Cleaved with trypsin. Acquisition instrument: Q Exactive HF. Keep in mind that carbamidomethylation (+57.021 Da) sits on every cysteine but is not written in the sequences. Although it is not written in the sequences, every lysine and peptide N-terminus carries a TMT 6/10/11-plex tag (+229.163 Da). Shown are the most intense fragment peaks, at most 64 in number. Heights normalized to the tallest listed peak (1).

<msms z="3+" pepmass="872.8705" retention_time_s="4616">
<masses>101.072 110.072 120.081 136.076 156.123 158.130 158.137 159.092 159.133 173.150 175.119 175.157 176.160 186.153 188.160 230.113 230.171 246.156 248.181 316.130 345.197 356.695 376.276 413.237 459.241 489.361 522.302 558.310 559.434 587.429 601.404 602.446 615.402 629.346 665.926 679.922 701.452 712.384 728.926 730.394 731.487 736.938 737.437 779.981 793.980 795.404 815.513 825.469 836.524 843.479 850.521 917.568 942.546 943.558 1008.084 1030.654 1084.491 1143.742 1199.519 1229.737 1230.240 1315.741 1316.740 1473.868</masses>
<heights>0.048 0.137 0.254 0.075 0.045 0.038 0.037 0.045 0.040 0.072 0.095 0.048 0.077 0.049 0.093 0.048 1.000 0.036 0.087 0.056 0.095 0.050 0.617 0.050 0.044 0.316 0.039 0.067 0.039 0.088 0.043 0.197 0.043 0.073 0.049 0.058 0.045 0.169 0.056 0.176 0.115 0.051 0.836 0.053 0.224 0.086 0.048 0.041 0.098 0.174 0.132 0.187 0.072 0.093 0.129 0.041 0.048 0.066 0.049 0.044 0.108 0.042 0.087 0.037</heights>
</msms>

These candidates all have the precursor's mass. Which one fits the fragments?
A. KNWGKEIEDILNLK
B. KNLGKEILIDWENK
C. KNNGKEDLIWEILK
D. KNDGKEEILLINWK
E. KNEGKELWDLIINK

KNNGKEDLIWEILK, candidate C. b and y ions matched: 4 for A, 2 for B, 17 for C, 2 for D and 2 for E.

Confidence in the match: confident
Peaks accounted for:
230.171	whole tag
737.437	b7^2+
376.276	y1
489.361	y2
793.980	b8^2+
602.446	y3
917.568	y5
850.521	b9^2+
1008.084	b11^2+
731.487	y4
943.558	b10^2+
587.429	b1
1143.742	y7
679.922	b6^2+
316.130	WE internal
728.926	b7-NH3^2+
815.513	b3
159.092	W immonium
615.402	b5^2+
1030.654	y6
559.434	a1
1473.868	b7